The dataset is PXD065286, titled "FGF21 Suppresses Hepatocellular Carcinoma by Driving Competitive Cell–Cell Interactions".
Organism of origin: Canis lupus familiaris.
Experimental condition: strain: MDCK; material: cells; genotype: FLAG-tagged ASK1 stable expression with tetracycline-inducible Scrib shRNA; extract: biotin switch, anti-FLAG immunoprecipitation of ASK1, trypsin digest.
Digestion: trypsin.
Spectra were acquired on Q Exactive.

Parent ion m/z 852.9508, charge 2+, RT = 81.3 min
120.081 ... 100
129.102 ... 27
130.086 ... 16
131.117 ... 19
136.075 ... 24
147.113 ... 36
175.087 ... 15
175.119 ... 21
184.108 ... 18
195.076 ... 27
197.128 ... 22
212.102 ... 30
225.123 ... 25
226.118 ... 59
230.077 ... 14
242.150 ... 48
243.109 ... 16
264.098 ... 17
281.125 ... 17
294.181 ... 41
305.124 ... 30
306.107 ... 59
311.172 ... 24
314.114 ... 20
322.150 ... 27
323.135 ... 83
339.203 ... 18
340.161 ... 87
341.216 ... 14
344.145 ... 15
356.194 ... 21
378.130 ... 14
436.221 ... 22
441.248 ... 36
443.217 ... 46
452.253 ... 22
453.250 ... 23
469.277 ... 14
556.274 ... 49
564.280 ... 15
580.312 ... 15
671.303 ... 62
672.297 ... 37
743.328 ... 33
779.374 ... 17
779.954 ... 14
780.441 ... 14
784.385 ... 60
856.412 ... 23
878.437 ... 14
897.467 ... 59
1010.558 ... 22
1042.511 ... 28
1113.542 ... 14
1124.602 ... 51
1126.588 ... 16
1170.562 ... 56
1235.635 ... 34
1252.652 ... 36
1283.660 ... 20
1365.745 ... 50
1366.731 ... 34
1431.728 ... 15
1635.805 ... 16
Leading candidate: NPQLQNLLLDDFFK, 0.99
Error: -0.7 ppm; Share of listed intensity explained: 62%; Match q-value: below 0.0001; From protein: 6-phosphogluconate dehydrogenase, decarboxylating (PGD, A0A8C0NZ22); Position in protein: 383-396; Organism: Canis lupus; Measured neutral mass: 1703.887 Da
Assigned peaks: immonium F 120.081 | y1-H2O 129.102 | y1-NH3 130.086 | y1 147.113 | a2 184.108 | b2-NH3 195.076 | b2 212.102 | internal PQ 226.118 | internal QL 242.150 | internal QN 243.109 | y2 294.181 | b3-H2O 322.150 | b3-NH3 323.135 | internal PQL 339.203 | b3 340.161 | internal NLL 341.216 | internal LDD 344.145 | internal LQN 356.194 | internal DDF 378.130 | b4-NH3 436.221 | y3 441.248 | b4 453.250 | internal LQNL 469.277 | y4 556.274 | b5-NH3 564.280 | y5 671.303 | y6 784.385 | y7 897.467 | y8 1010.558 | y9 1124.602 | y10-NH3 1235.635 | y10 1252.652 | y11 1365.745